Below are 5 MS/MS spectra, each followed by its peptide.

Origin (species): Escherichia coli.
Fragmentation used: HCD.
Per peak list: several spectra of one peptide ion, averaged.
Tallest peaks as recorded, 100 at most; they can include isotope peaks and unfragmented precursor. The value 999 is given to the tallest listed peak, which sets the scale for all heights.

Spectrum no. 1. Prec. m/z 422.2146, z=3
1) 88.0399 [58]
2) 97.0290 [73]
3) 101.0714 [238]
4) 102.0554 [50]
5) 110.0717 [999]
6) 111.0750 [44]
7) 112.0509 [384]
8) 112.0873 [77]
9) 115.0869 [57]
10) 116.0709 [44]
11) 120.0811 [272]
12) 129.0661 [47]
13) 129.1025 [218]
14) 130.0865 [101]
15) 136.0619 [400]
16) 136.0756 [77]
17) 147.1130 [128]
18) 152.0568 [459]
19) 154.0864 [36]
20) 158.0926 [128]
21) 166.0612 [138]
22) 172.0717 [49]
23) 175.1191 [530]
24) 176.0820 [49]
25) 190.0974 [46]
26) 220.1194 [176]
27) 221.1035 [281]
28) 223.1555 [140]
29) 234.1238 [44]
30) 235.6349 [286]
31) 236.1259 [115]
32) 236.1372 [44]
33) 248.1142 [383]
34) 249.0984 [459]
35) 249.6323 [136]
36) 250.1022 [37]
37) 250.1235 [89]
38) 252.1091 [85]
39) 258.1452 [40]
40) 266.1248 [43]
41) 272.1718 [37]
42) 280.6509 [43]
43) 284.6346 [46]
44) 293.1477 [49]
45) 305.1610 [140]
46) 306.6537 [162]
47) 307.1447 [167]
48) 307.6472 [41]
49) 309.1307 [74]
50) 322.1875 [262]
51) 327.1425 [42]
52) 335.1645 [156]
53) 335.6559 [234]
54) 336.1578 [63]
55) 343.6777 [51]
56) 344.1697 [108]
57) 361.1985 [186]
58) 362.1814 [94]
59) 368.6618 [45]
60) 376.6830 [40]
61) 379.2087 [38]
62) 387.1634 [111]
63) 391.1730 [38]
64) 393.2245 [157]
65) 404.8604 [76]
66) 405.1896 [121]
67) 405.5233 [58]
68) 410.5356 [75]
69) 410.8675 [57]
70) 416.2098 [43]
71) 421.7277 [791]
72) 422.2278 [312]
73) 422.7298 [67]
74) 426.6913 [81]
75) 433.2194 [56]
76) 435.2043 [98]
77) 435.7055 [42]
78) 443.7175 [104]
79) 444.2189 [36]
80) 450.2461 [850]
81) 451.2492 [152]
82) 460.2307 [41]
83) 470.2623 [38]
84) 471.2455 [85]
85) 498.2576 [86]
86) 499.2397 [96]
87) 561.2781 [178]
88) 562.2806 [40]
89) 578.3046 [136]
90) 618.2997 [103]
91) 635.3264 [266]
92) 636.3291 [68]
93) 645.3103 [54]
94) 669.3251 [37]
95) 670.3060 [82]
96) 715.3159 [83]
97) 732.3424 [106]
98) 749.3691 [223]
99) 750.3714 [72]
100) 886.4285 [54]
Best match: QHIHNGQGAFR [0.99]
PTMs: none | Stretches of unproven order: Q1-H2
Peak identities: 101.0714 a1, 110.0717 Imm-H, 111.0750 Imm-H 13C, 112.0873 Imm-R-NH3, 120.0811 Imm-F, 129.0661 GA internal, 158.0926 y1-NH3, 172.0717 NG internal, 175.1191 y1, 248.1142 b2-H2O, 249.0984 b2-NH3, 249.6323 b4-H2O++, 250.1022 b2-NH3 13C, 250.1235 b4-NH3++, 252.1091 HN internal, 266.1248 b2, 305.1610 y2-NH3, 306.6537 b5-H2O++, 307.1447 b5-NH3++, 307.6472 b5-NH3++ 13C, 309.1307 HNG internal, 322.1875 y2, 335.1645 b6-H2O++, 335.6559 b6-NH3++, 336.1578 b6-NH3++ 13C, 344.1697 b6++, 361.1985 b3-H2O, 362.1814 b3-NH3, 379.2087 b3, 393.2245 y3, 416.2098 precursor-H2O+++, 433.2194 y4-NH3, 435.2043 y8-NH3++, 435.7055 y8-NH3++ 13C, 443.7175 y8++, 444.2189 y8++ 13C, 450.2461 y4, 451.2492 y4 13C, 498.2576 b4-H2O, 499.2397 b4-NH3, 561.2781 y5-NH3, 562.2806 y5-NH3 13C, 578.3046 y5, 618.2997 y6-NH3, 635.3264 y6, 636.3291 y6 13C, 669.3251 b6-H2O, 670.3060 b6-NH3, 732.3424 y7-NH3, 749.3691 y7, 750.3714 y7 13C, 886.4285 y8

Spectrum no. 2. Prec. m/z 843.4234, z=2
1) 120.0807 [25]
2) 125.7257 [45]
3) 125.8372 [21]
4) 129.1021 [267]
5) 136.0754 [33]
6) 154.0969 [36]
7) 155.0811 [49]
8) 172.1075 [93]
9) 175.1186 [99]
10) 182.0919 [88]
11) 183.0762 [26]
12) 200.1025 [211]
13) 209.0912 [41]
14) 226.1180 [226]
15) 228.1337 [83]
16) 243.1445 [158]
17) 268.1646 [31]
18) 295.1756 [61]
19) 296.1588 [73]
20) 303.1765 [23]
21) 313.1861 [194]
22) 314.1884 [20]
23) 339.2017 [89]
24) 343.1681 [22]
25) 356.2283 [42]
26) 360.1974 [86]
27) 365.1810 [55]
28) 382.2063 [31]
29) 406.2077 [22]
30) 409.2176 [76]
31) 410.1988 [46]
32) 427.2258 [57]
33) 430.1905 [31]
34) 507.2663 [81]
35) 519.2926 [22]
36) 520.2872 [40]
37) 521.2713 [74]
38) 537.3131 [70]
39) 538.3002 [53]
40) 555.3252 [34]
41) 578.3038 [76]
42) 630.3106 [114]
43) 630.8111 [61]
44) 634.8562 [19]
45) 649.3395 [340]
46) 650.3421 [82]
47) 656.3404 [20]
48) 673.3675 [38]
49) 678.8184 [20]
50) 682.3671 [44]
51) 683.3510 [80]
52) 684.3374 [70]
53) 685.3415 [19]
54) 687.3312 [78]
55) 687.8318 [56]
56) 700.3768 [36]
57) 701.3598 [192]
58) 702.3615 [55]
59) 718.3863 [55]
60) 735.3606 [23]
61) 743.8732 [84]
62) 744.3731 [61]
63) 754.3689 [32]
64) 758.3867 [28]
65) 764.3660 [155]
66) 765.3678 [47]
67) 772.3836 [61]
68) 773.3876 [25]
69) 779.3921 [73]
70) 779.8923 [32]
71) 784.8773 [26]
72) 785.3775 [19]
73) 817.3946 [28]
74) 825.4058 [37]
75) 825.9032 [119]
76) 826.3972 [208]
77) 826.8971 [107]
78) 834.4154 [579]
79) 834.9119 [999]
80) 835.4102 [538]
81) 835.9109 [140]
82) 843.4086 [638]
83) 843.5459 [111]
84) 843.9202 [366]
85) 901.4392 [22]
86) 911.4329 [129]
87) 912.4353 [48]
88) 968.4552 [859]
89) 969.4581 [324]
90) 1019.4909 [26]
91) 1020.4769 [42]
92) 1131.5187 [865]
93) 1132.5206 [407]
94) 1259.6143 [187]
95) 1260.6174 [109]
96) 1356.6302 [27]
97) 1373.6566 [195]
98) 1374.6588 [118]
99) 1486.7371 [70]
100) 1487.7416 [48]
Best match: QALNKYGFDAAFGGAR [0.99]
PTMs: none | Stretches of unproven order: G14-A15
Peak identities: 120.0807 Imm-F, 136.0754 Imm-Y, 172.1075 a2, 175.1186 y1, 182.0919 b2-H2O, 183.0762 b2-NH3, 200.1025 b2, 228.1337 LN internal, 243.1445 NK internal, 295.1756 b3-H2O, 296.1588 b3-NH3, 303.1765 y3, 313.1861 b3, 314.1884 b3 13C, 343.1681 y4-NH3, 356.2283 LNK internal, 360.1974 y4, 406.2077 NKY internal, 409.2176 b4-H2O, 410.1988 b4-NH3, 427.2258 b4, 507.2663 y5, 519.2926 LNKY internal, 537.3131 b5-H2O, 538.3002 b5-NH3, 555.3252 b5, 578.3038 y6, 630.3106 y12++, 630.8111 y12++ 13C, 649.3395 y7, 650.3421 y7 13C, 678.8184 y13-NH3++, 687.3312 y13++, 687.8318 y13++ 13C, 700.3768 b6-H2O, 701.3598 b6-NH3, 702.3615 b6-NH3 13C, 718.3863 b6, 735.3606 y14-NH3++, 743.8732 y14++, 744.3731 y14++ 13C, 758.3867 b7-NH3, 764.3660 y8, 765.3678 y8 13C, 779.3921 y15++, 779.8923 y15++ 13C, 834.4154 precursor-H2O++, 834.9119 precursor-NH3++, 835.4102 precursor-NH3++ 13C, 835.9109 precursor-NH3++ 13C2, 911.4329 y9, 912.4353 y9 13C, 968.4552 y10, 969.4581 y10 13C, 1019.4909 b9-H2O, 1020.4769 b9-NH3, 1131.5187 y11, 1132.5206 y11 13C, 1259.6143 y12, 1260.6174 y12 13C, 1356.6302 y13-NH3, 1373.6566 y13, 1374.6588 y13 13C, 1486.7371 y14, 1487.7416 y14 13C

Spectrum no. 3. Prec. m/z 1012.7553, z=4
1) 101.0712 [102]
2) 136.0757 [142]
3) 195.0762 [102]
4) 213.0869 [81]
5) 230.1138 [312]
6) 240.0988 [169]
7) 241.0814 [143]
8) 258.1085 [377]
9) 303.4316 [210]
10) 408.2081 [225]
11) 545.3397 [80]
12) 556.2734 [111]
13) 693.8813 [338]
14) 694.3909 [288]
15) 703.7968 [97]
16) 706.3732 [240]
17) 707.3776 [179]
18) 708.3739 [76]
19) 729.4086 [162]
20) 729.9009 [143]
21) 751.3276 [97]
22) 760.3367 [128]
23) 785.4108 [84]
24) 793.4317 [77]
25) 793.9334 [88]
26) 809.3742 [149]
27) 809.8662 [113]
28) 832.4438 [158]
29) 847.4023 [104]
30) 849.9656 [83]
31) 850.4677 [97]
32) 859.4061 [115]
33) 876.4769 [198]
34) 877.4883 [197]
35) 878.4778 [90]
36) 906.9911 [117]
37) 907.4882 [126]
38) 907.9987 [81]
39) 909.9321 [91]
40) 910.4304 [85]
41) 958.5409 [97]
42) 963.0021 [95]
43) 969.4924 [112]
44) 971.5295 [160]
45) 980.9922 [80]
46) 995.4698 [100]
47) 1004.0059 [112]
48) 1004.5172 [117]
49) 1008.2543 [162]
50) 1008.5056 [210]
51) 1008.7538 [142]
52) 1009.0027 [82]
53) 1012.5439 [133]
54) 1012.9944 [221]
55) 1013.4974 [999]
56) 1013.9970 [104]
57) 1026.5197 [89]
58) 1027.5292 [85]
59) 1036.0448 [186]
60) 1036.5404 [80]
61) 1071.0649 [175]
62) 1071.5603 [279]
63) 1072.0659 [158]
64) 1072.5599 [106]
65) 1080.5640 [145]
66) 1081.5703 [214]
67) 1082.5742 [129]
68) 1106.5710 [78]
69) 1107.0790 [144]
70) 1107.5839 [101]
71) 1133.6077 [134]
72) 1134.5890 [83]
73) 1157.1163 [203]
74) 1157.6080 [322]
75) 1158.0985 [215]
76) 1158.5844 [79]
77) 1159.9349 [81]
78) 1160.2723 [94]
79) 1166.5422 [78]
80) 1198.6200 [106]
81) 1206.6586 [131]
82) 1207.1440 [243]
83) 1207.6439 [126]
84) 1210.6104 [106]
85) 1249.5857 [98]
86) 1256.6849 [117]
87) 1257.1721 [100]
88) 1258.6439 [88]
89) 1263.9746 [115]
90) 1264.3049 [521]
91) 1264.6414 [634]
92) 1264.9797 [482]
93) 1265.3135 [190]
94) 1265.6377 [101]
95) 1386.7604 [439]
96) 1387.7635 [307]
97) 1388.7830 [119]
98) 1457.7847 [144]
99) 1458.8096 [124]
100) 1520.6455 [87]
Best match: QEPTDTPVSHDDTIVVTAAEQN[+0.9840]LQAPGVSTITADEIRK [0.99]
PTMs: deamidation on N22 | Stretches of unproven order: Q1-E2, P3-D5, T6-I14, Q21-N22, P26-V28, S29-I31, T32-D34, E35-K38
Peak identities: 101.0712 a1, 230.1138 a2, 240.0988 b2-H2O, 241.0814 b2-NH3, 258.1085 b2, 408.2081 y7-NH3++, 545.3397 y4, 693.8813 y13++, 694.3909 y13++ 13C, 703.7968 b13-NH3++, 729.4086 y14++, 729.9009 y14++ 13C, 751.3276 b7-H2O, 760.3367 b14-NH3++, 793.4317 y15++, 793.9334 y15++ 13C, 809.3742 b15-H2O++, 809.8662 b15-H2O++ 13C, 832.4438 y7, 849.9656 y16++, 850.4677 y16++ 13C, 859.4061 b16-NH3++, 909.9321 b17-NH3++, 910.4304 b17-NH3++ 13C, 963.0021 y18-NH3++, 971.5295 y18++, 980.9922 b19-NH3++, 1008.2543 precursor-H2O++++, 1008.5056 precursor-NH3++++, 1008.7538 precursor-NH3++++ 13C, 1009.0027 precursor-NH3++++ 13C2, 1036.0448 y19++, 1036.5404 y19++ 13C, 1071.5603 y20++, 1072.0659 y20++ 13C, 1072.5599 y20++ 13C2, 1107.0790 y21++, 1107.5839 y21++ 13C, 1133.6077 y10, 1157.6080 y22++, 1158.0985 y22++ 13C, 1158.5844 y22++ 13C2, 1159.9349 y33+++, 1160.2723 y33+++ 13C, 1166.5422 b22-H2O++, 1198.6200 y23-NH3++, 1207.1440 y23++, 1207.6439 y23++ 13C, 1256.6849 y24++, 1257.1721 y24++ 13C, 1264.3049 y36+++, 1264.6414 y36+++ 13C, 1264.9797 y36+++ 13C2, 1265.3135 y36+++ 13C3, 1386.7604 y13, 1387.7635 y13 13C, 1388.7830 y13 13C2, 1457.7847 y14, 1458.8096 y14 13C

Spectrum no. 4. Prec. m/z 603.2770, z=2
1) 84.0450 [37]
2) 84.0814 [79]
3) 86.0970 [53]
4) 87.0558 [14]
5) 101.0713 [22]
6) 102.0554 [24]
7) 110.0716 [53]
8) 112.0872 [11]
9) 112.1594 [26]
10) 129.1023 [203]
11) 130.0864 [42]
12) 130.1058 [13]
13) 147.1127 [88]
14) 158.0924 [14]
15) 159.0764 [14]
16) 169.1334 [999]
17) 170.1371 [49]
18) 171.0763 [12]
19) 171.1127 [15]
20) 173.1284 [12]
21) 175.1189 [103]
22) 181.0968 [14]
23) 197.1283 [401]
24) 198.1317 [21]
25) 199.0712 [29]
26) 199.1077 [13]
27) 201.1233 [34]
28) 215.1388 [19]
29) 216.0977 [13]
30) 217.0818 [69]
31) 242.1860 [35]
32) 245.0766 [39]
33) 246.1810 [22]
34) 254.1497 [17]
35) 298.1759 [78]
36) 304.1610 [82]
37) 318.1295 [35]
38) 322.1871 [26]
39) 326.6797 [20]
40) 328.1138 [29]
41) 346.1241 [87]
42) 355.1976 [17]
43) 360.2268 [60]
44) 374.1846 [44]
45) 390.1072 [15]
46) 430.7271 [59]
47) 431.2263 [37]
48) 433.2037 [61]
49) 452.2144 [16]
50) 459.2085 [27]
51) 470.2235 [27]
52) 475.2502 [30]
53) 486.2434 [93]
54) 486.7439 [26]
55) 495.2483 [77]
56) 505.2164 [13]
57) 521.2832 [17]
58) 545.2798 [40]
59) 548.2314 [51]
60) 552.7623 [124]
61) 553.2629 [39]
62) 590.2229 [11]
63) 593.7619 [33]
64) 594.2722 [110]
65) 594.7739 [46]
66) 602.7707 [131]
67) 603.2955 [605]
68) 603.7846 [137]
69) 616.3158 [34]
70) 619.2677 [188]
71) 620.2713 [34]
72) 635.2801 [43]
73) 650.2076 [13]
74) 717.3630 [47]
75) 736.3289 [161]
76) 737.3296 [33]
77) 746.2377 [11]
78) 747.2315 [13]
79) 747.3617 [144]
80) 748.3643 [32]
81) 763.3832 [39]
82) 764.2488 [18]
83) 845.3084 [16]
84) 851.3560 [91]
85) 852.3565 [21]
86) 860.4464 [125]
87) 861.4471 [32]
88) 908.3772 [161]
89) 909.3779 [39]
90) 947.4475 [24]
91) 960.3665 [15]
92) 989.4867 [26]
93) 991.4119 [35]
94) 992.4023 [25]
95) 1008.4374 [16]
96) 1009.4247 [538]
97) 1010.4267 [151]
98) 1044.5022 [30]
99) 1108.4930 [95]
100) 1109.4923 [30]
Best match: PVTGN[+0.9840]TC[+57.0215]DNVK [0.99]
PTMs: deamidation on N5 and carbamidomethylation on C7 | Stretches of unproven order: none
Peak identities: 84.0814 Imm-K-NH3, 87.0558 Imm-N, 129.1023 y1-H2O, 130.0864 y1-NH3, 130.1058 y1-H2O 13C, 147.1127 y1, 159.0764 TG internal, 169.1334 a2, 170.1371 a2 13C, 173.1284 VT-CO internal, 197.1283 b2, 198.1317 b2 13C, 199.0712 N[+0.9840]T-H2O internal, 201.1233 VT internal, 217.0818 N[+0.9840]T internal, 246.1810 y2, 298.1759 b3, 355.1976 b4, 360.2268 y3, 390.1072 C[+57.0215]DN internal, 452.2144 b5-H2O, 470.2235 b5, 475.2502 y4, 505.2164 y9++, 594.2722 precursor-H2O++, 594.7739 precursor-H2O++ 13C, 635.2801 y5, 736.3289 y6, 737.3296 y6 13C, 851.3560 y7, 852.3565 y7 13C, 908.3772 y8, 909.3779 y8 13C, 960.3665 b9, 991.4119 y9-H2O, 992.4023 y9-NH3, 1009.4247 y9, 1010.4267 y9 13C, 1108.4930 y10, 1109.4923 y10 13C

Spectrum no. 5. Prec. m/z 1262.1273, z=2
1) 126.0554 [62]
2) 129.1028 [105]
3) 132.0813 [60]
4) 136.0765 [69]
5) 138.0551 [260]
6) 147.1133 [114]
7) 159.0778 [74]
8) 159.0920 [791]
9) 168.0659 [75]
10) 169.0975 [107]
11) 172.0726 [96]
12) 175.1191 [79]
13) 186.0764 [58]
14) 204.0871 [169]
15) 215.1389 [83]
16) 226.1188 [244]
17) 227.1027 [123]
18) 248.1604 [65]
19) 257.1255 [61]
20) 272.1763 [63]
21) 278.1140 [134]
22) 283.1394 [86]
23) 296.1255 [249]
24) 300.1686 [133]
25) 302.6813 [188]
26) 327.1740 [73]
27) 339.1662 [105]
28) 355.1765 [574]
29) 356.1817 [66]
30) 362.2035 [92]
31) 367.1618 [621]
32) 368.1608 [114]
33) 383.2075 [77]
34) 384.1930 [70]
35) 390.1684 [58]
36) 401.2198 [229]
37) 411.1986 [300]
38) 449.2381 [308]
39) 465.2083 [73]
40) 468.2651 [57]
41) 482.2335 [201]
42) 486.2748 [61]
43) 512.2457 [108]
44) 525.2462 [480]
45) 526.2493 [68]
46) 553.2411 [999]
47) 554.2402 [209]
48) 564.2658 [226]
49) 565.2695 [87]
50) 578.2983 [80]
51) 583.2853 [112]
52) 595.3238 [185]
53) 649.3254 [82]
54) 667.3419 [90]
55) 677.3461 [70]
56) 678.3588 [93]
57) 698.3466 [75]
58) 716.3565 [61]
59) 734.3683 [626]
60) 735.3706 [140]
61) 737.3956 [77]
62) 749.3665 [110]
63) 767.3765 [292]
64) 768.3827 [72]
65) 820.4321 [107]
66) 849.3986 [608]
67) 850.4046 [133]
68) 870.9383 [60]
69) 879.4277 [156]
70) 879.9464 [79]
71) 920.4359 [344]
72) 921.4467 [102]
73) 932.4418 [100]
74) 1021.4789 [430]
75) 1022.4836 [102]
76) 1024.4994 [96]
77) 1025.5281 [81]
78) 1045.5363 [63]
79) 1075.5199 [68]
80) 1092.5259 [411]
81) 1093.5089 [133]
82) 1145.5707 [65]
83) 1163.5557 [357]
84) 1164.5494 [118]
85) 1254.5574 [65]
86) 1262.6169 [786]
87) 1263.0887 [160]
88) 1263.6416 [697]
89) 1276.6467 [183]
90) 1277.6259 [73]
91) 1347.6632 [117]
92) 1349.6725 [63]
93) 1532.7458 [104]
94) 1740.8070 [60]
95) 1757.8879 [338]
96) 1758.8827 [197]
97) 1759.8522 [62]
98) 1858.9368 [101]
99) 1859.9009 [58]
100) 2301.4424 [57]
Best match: Q[-17.0265]SPAWLTPQGQALAATANGIDSNTK [0.90]
PTMs: cyclisation to pyroglutamate on Q1 | Stretches of unproven order: Q1-P3, L6-T7, P8-N18
Peak identities: 129.1028 y1-H2O, 147.1133 y1, 159.0920 Imm-W, 248.1604 y2, 257.1255 GQA internal, 278.1140 b3-H2O, 283.1394 PQG internal, 296.1255 b3, 339.1662 a4, 355.1765 PAW internal, 356.1817 PAW internal 13C, 362.2035 y3, 367.1618 b4, 368.1608 b4 13C, 383.2075 WLT-H2O internal, 384.1930 TPQG internal, 401.2198 WLT internal, 411.1986 PQGQ internal, 449.2381 y4, 468.2651 PAWL internal, 482.2335 PQGQA internal, 525.2462 a5, 526.2493 a5 13C, 553.2411 b5, 554.2402 b5 13C, 564.2658 y5, 565.2695 y5 13C, 595.3238 PQGQAL internal, 677.3461 y6, 716.3565 y7-H2O, 734.3683 y7, 735.3706 y7 13C, 749.3665 b7-H2O, 767.3765 b7, 768.3827 b7 13C